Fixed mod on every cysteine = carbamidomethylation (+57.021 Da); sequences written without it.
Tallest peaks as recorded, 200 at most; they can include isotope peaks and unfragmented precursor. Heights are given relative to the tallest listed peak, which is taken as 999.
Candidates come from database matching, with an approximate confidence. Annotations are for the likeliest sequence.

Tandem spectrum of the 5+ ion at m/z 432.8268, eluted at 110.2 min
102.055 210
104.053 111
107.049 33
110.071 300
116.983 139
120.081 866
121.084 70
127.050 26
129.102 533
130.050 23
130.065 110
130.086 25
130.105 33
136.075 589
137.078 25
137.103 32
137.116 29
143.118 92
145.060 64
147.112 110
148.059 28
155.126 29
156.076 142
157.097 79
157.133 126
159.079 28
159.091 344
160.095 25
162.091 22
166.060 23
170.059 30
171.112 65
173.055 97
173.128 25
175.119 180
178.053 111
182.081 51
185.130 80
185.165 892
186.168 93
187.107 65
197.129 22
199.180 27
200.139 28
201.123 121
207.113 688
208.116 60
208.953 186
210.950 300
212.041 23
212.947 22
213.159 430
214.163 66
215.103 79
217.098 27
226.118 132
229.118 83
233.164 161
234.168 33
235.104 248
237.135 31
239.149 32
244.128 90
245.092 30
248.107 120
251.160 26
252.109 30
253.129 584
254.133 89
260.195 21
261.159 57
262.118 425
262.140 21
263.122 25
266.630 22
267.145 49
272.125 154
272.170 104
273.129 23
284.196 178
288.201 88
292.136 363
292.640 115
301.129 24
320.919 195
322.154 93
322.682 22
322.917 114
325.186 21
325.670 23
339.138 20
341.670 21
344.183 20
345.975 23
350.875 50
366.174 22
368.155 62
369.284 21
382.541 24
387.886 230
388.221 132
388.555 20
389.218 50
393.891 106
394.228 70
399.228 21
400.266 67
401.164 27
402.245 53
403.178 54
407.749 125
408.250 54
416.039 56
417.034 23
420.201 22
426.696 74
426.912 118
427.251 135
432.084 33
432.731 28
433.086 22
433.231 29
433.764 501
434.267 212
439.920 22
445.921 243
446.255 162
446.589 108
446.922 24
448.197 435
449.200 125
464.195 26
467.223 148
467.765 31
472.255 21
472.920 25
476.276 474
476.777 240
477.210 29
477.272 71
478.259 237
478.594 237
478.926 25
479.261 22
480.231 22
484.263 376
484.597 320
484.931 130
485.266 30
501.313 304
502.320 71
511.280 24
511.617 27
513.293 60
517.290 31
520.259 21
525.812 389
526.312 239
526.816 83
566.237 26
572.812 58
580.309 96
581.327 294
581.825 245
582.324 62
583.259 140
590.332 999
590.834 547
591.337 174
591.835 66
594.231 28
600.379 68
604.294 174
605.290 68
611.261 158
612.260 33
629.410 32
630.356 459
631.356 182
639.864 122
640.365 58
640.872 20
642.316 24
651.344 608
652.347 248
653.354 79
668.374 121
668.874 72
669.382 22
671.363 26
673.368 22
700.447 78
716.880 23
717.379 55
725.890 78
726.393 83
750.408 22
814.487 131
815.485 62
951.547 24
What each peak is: 175.12 -> y1 | 272.17 -> y2 | 400.27 -> y3 | 501.31 -> y4 | 251.16 -> y4^2 | 629.41 -> y5 | 700.45 -> y6 | 814.49 -> y7 | 407.75 -> y7^2 | 951.55 -> y8 | 476.28 -> y8^2 | 525.81 -> y9^2 | 350.88 -> y9^3 | 590.33 -> y10^2 | 393.89 -> y10^3 | 639.86 -> y11^2 | 426.91 -> y11^3 | 668.37 -> y12^2 | 445.92 -> y12^3 | 725.89 -> y13^2 | 484.26 -> y13^3 | 517.29 -> y14^3 | 262.12 -> b2 | 448.20 -> b3 | 611.26 -> b4 | 467.77 -> y8-NH3^2 | 581.33 -> y10-H2O^2 | 716.88 -> y13-H2O^2 | 717.38 -> y13-NH3^2 | 245.09 -> b2-NH3 | 594.23 -> b4-NH3 | 420.20 -> a3 | 129.10 -> int(GV-CO) | 145.06 -> int(DG-CO) | 157.10 -> int(GV) | 173.06 -> int(DG) | 187.11 -> int(VD-CO) | 200.14 -> int(AK) | 201.12 -> int(VE-CO) | 215.10 -> int(VD) | 229.12 -> int(VE) | 237.14 -> int(VH) | 252.11 -> int(HN) | 272.13 -> int(VDG) | 301.13 -> int(NW) | 366.17 -> int(EVH) | 401.16 -> int(DGVE) | 464.20 -> int(NWY) | 102.06 -> Imm-E | 110.07 -> Imm-H | 120.08 -> Imm-F | 136.08 -> Imm-Y | 159.09 -> Imm-W | 121.08 -> Imm-F iso1 | 137.08 -> Imm-Y iso1 | 160.10 -> Imm-W iso1 | 263.12 -> b2 iso1 | 273.13 -> int(VDG) iso1 | 394.23 -> y10^3 iso1 | 408.25 -> y7^2 iso1 | 427.25 -> y11^3 iso1 | 446.26 -> y12^3 iso1 | 446.59 -> y12^3 iso2 | 446.92 -> y12^3 iso3 | 449.20 -> b3 iso1 | 476.78 -> y8^2 iso1 | 484.60 -> y13^3 iso1 | 484.93 -> y13^3 iso2 | 485.27 -> y13^3 iso3 | 502.32 -> y4 iso1 | 526.31 -> y9^2 iso1 | 526.82 -> y9^2 iso2 | 581.83 -> y10-H2O^2 iso1 | 582.32 -> y10-H2O^2 iso2 | 590.83 -> y10^2 iso1 | 591.34 -> y10^2 iso2 | 591.84 -> y10^2 iso3 | 612.26 -> b4 iso1 | 640.37 -> y11^2 iso1 | 640.87 -> y11^2 iso2 | 668.87 -> y12^2 iso1 | 669.38 -> y12^2 iso2 | 726.39 -> y13^2 iso1 | 815.49 -> y7 iso1
Best hit: FNWYVDGVEVHNAKTKPR - almost certain, 99%
Theoretical neutral mass: 2159.0912 Da | Share of listed intensity explained: 51% | Observed mass: 2159.098 Da

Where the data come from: Biological source: Homo sapiens. Experimental condition: material: breast tumour tissue (FFPE) spiked with super-SILAC mix. The enzyme used for digestion was trypsin. Fragmentation technique: HCD.